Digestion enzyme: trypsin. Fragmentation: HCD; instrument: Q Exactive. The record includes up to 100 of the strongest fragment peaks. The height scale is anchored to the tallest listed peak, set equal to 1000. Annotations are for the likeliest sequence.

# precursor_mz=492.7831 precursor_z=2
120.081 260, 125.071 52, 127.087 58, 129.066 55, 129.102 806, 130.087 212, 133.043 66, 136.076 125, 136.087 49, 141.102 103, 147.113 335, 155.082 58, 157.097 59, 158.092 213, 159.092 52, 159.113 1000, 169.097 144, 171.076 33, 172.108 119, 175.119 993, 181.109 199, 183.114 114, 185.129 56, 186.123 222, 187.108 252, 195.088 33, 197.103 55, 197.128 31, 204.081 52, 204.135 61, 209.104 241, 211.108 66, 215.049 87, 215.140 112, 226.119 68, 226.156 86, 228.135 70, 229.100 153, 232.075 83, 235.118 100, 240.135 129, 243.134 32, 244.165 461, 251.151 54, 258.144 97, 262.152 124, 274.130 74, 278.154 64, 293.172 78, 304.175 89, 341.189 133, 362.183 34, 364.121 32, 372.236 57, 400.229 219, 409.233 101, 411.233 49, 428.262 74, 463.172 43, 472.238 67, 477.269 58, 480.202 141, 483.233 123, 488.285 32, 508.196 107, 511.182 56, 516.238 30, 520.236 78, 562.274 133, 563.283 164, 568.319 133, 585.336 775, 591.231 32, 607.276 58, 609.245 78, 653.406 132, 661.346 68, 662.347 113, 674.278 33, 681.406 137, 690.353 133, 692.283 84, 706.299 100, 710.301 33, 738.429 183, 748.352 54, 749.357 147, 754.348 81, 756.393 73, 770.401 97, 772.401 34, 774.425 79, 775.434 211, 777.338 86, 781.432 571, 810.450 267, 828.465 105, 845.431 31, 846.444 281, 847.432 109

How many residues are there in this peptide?
Number of residues: 9.

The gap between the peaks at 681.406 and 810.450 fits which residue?
Spacing 129.044 -> glutamate (E), residue mass 129.043.

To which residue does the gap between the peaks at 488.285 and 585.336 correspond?
For a gap of 97.051, the match is proline (P), with residue mass 97.053.

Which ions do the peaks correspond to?
175.12 is y1; 488.29 is y4; 585.34 is y5; 293.17 is y5^2; 187.11 is b2; 400.23 is b4; 568.32 is b6; 681.41 is b7; 810.45 is b8; 158.09 is y1-NH3; 781.43 is y7-NH3; 169.10 is b2-H2O; 226.12 is b3-H2O; 159.11 is a2; 372.24 is a4; 653.41 is a7

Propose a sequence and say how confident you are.
SVGRPALER, very strong, 99%

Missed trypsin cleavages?
No, none.

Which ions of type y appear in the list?
y1, y4 and y5.

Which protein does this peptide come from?
Dipeptidyl peptidase 3 (Dpp3, Q99KK7), residues 612 to 620.